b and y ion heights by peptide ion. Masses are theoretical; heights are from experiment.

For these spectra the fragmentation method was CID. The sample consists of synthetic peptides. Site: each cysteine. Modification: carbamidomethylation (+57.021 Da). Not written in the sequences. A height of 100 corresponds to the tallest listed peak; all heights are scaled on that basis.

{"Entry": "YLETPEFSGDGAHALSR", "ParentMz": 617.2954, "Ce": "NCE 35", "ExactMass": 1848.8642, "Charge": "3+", "peak_list": [[277.155, 20, "b2"], [356.198, 5, "y7 2+"], [375.235, 2, "y3"], [406.197, 8, "b3"], [413.712, 1, "y8 2+"], [442.223, 3, "y9 2+"], [446.272, 2, "y4"], [485.739, 6, "y10 2+"], [507.245, 19, "b4"], [559.273, 6, "y11 2+"], [583.331, 2, "y5"], [604.298, 1, "b5"], [672.321, 99, "y13 2+"], [711.390, 4, "y7"], [722.844, 47, "y14 2+"], [787.366, 100, "y15 2+"], [794.868, 1, "b15 2+"], [826.417, 2, "y8"], [843.908, 7, "y16 2+"], [883.438, 1, "y9"], [967.441, 1, "b8"]]}

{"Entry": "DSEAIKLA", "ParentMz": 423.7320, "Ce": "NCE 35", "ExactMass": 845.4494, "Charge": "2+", "peak_list": [[203.066, 48, "b2"], [322.703, 11, "y6 2+"], [331.234, 100, "y3"], [332.109, 29, "b3"], [366.219, 11, "y7 2+"], [379.208, 24, "b7 2+"], [403.146, 40, "b4"], [444.318, 55, "y4"], [515.355, 87, "y5"], [516.230, 85, "b5"], [644.398, 63, "y6"], [757.409, 37, "b7"]]}

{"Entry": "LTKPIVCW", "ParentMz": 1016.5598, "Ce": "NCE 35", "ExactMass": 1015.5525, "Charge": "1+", "peak_list": [[365.128, 12, "y2"], [440.287, 2, "b4"], [464.196, 8, "y3"], [553.371, 9, "b5"], [652.439, 34, "b6"], [674.333, 100, "y5"], [802.428, 31, "y6"], [812.470, 35, "b7"], [903.476, 3, "y7"]]}

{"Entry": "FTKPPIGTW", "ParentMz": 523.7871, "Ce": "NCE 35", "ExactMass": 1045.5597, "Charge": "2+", "peak_list": [[205.097, 20, "y1"], [249.123, 34, "b2"], [306.145, 6, "y2"], [363.166, 5, "y3"], [377.218, 21, "b3"], [399.729, 2, "y7 2+"], [421.742, 3, "b8 2+"], [573.303, 2, "y5"], [670.356, 75, "y6"], [684.408, 16, "b6"], [741.429, 7, "b7"], [798.451, 100, "y7"], [842.477, 39, "b8"], [899.499, 11, "y8"]]}

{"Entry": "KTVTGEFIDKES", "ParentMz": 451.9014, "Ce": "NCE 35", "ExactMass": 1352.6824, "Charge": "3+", "peak_list": [[235.092, 2, "y2"], [239.611, 1, "y4 2+"], [244.147, 1, "b5 2+"], [296.153, 35, "y5 2+"], [308.669, 6, "b6 2+"], [329.218, 4, "b3"], [363.187, 5, "y3"], [369.687, 50, "y6 2+"], [382.203, 26, "b7 2+"], [430.266, 13, "b4"], [434.208, 17, "y7 2+"], [438.745, 63, "b8 2+"], [462.719, 1, "y8 2+"], [478.214, 79, "y4"], [487.287, 5, "b5"], [496.258, 6, "b9 2+"], [513.243, 3, "y9 2+"], [560.306, 12, "b10 2+"], [591.298, 40, "y5"], [613.301, 6, "y11 2+"], [616.330, 51, "b6"], [624.827, 100, "b11 2+"], [738.367, 11, "y6"], [763.398, 38, "b7"]]}

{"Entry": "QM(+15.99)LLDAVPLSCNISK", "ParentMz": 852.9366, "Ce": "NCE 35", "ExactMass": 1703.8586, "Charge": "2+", "peak_list": [[389.185, 1, "b3"], [502.269, 2, "b4"], [617.296, 3, "b5"], [621.302, 2, "y5"], [688.333, 4, "b6"], [708.334, 5, "y6"], [787.402, 23, "b7"], [788.907, 9, "y14 2+"], [821.419, 6, "y7"], [918.471, 100, "y8"], [997.539, 2, "b9"], [1017.540, 12, "y9"], [1088.577, 9, "y10"], [1203.604, 10, "y11"], [1316.688, 3, "y12"], [1429.772, 3, "y13"]]}

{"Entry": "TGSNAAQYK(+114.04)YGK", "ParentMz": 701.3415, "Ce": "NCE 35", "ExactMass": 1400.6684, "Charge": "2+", "peak_list": [[204.134, 5, "y2"], [246.108, 1, "b3"], [360.151, 6, "b4"], [367.198, 51, "y3"], [431.188, 16, "b5"], [486.251, 4, "y7 2+"], [502.226, 10, "b6"], [518.246, 1, "b9 2+"], [521.769, 4, "y8 2+"], [578.791, 22, "y9 2+"], [609.336, 55, "y4"], [622.307, 43, "y10 2+"], [628.289, 3, "b11 2+"], [630.284, 11, "b7"], [650.818, 9, "y11 2+"], [772.399, 84, "y5"], [793.348, 11, "b8"], [900.457, 63, "y6"], [971.495, 100, "y7"], [1035.485, 36, "b9"], [1042.532, 29, "y8"], [1156.575, 7, "y9"], [1198.549, 24, "b10"], [1243.607, 2, "y10"], [1255.570, 9, "b11"]]}

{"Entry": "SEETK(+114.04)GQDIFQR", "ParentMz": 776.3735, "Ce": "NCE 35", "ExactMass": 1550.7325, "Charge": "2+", "peak_list": [[303.178, 8, "y2"], [346.124, 4, "b3"], [447.172, 5, "b4"], [450.246, 46, "y3"], [553.291, 6, "y8 2+"], [563.330, 28, "y4"], [603.815, 34, "y9 2+"], [668.336, 19, "y10 2+"], [678.357, 27, "y5"], [689.310, 27, "b5"], [746.332, 6, "b6"], [806.416, 14, "y6"], [863.437, 100, "y7"], [874.390, 10, "b7"], [989.417, 14, "b8"], [1102.501, 25, "b9"], [1105.575, 18, "y8"], [1206.623, 6, "y9"], [1249.570, 8, "b10"], [1335.665, 2, "y10"], [1377.628, 9, "b11"]]}

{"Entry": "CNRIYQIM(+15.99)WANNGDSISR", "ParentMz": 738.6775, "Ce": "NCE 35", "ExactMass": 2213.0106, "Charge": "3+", "peak_list": [[262.151, 20, "y2"], [272.637, 4, "b4 2+"], [275.081, 4, "b2"], [317.661, 2, "y6 2+"], [354.168, 4, "b5 2+"], [374.683, 4, "y7 2+"], [375.235, 12, "y3"], [418.198, 6, "b6 2+"], [431.182, 8, "b3"], [462.267, 22, "y4"], [467.223, 16, "y9 2+"], [474.740, 18, "b7 2+"], [544.266, 22, "b4"], [548.257, 73, "b8 2+"], [560.263, 45, "y10 2+"], [577.294, 14, "y5"], [633.780, 39, "y11 2+"], [634.315, 80, "y6"], [641.297, 82, "b9 2+"], [676.816, 94, "b10 2+"], [690.322, 22, "y12 2+"], [707.329, 51, "b5"], [748.358, 33, "y7"], [754.352, 8, "y13 2+"], [790.858, 12, "b12 2+"], [819.369, 18, "b13 2+"], [835.388, 24, "b6"], [862.401, 100, "y8"], [876.883, 33, "b14 2+"], [892.425, 8, "y15 2+"], [920.399, 18, "b15 2+"], [933.438, 49, "y9"], [948.472, 37, "b7"], [970.476, 8, "y16 2+"], [976.941, 37, "b16 2+"], [1020.457, 20, "b17 2+"], [1095.507, 39, "b8"], [1119.518, 35, "y10"], [1266.553, 12, "y11"], [1281.587, 8, "b9"], [1352.624, 6, "b10"], [1379.637, 4, "y12"]]}